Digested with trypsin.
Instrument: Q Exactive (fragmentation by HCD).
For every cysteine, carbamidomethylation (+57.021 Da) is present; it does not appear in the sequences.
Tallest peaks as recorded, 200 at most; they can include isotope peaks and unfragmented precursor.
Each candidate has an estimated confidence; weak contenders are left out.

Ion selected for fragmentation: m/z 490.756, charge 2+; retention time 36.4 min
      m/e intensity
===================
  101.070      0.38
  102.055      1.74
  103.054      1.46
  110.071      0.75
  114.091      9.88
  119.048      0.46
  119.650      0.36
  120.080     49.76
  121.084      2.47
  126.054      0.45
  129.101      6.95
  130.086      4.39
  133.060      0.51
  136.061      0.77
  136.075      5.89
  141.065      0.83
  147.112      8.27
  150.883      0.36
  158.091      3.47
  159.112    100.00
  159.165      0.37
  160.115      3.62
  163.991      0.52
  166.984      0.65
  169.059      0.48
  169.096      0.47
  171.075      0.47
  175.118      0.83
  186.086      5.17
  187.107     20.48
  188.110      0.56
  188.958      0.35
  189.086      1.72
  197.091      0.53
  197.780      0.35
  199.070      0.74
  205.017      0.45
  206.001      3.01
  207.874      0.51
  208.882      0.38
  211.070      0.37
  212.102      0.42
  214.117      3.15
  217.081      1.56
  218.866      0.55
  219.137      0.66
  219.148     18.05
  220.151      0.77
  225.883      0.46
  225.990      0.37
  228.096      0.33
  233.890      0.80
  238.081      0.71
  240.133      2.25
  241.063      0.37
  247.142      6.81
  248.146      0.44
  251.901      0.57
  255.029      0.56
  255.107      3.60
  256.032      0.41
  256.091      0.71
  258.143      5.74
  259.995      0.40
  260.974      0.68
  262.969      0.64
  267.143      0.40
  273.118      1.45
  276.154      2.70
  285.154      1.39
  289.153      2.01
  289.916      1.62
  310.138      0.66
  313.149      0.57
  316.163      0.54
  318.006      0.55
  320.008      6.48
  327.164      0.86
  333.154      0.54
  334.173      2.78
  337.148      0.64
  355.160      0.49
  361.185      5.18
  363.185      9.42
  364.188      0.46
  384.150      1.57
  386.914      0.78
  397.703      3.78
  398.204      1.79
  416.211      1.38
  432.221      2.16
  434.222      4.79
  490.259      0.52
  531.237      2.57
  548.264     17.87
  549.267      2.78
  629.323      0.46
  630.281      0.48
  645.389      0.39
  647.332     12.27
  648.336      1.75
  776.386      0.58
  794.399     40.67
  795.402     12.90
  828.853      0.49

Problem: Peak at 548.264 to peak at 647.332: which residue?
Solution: The gap equals 99.068 and corresponds to valine (V), which has a residue mass of 99.068.

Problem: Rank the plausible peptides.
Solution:
1. SVFVNASEK (high, 99%)

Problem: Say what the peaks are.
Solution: 147.112 -> y1 +K, 276.154 -> y2 +E, 363.185 -> y3 +S, 434.222 -> y4 +A, 548.264 -> y5 +N, 647.332 -> y6 +V, 794.399 -> y7 +F, 397.703 -> y7++, 187.107 -> b2 +SV, 334.173 -> b3 +F, 129.101 -> y1-H2O, 130.086 -> y1-NH3, 258.143 -> y2-H2O, 416.211 -> y4-H2O, 531.237 -> y5-NH3, 629.323 -> y6-H2O, 776.386 -> y7-H2O, 169.096 -> b2-H2O, 316.163 -> b3-H2O, 159.112 -> a2, 158.091 -> int. NA-CO, 186.086 -> int. NA, 189.086 -> int. SE-CO, 199.070 -> int. SE-H2O, 214.117 -> int. VN, 217.081 -> int. SE, 219.148 -> int. VF-CO, 247.142 -> int. VF, 255.107 -> int. NAS-H2O, 273.118 -> int. NAS, 285.154 -> int. VNA, 361.185 -> int. FVN, 432.221 -> int. FVNA, 102.055 -> immonium E, 120.080 -> immonium F, 121.084 -> immonium F isotope, 160.115 -> a2 isotope, 188.110 -> b2 isotope, 220.151 -> int. VF-CO isotope, 248.146 -> int. VF isotope, 364.188 -> y3 isotope, 398.204 -> y7++ isotope, 549.267 -> y5 isotope, 648.336 -> y6 isotope, 795.402 -> y7 isotope

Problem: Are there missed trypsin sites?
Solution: None.

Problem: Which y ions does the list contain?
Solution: y1, y2, y3, y4, y5, y6 and y7.